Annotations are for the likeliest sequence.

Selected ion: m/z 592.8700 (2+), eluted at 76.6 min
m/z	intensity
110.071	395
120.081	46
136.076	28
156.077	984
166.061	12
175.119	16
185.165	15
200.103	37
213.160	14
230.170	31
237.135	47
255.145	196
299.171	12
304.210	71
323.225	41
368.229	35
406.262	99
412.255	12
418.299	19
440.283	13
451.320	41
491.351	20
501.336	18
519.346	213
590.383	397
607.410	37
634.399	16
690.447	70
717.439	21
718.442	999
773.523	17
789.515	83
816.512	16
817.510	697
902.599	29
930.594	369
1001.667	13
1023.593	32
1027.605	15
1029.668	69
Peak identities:
156.077,y1
255.145,y2
368.229,y3
406.262,b1
519.346,b2
590.383,b3
718.442,b4
817.510,b5
930.594,b6
1029.668,b7
237.135,y2-H2O
501.336,b2-H2O
491.351,a2
690.447,a4
789.515,a5
902.599,a6
1001.667,a7
185.165,int(VL-CO)
200.103,int(AQ)
213.160,int(VL)
299.171,int(AQV)
412.255,int(IAQV)
440.283,int(QVLV)
110.071,imm H
Assignment: [TMTpro]-TIAQVLVH
Probability correct: 0.99
PTMs: a TMTpro tag on the N-terminus | Cleavages seen: 7 of 7 | From protein: Gamma-soluble NSF attachment protein (Napg, A6IXL2) | Protein's organism: Rattus norvegicus | Neutral mass: 1183.725 Da | Peptide ends: one end was not made by the enzyme

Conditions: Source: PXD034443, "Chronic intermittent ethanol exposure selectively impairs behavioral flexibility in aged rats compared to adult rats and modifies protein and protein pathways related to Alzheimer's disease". The specimen is from Rattus norvegicus. Recorded for this sample: material: hippocampus; time: young adult (8 weeks old at start); tmt mix: ethanol gavage and water gavage rats; fraction: 8. Digestion enzyme: trypsin. Mass spectrometer: Q Exactive HF.